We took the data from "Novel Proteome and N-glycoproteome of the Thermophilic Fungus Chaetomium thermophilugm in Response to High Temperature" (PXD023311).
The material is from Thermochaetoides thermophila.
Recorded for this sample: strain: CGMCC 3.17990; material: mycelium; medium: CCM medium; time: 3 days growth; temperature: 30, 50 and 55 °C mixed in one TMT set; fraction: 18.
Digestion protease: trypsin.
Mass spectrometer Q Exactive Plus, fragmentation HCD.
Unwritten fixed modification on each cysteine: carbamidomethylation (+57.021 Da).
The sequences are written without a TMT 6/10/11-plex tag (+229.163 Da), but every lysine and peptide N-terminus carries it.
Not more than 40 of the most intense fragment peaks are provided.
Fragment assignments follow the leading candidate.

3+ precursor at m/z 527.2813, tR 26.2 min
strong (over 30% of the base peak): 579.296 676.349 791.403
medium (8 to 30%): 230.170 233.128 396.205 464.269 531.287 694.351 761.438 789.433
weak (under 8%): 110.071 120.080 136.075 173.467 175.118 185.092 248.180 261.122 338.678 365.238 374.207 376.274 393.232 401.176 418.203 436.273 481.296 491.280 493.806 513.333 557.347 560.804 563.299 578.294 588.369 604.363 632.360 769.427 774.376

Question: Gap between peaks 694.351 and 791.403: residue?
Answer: The difference is 97.052, which corresponds to proline (P), residue mass 97.053.

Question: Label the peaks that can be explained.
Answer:
| m/z | ion |
|---|---|
| 136.075 | immonium Y |
| 175.118 | y1 |
| 230.170 | intact tag |
| 233.128 | internal-PY-CO |
| 261.122 | internal-PY |
| 365.238 | a1 |
| 374.207 | internal-LPY |
| 393.232 | b1 |
| 396.205 | y6++ |
| 401.176 | y3-NH3 |
| 418.203 | y3 |
| 436.273 | a2 |
| 464.269 | b2 |
| 531.287 | y4 |
| 579.296 | b3 |
| 676.349 | b4 |
| 694.351 | y5 |
| 761.438 | a5 |
| 774.376 | y6-NH3 |
| 789.433 | b5 |
| 791.403 | y6 |

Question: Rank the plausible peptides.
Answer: YADPLPYLNER (confidence 99%)

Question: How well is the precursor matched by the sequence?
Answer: The theoretical m/z is 527.2821, which gives an error of -1.5 ppm.

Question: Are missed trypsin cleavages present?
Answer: Missed sites: 0.

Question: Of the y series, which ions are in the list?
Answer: y1, y3, y4, y5 and y6.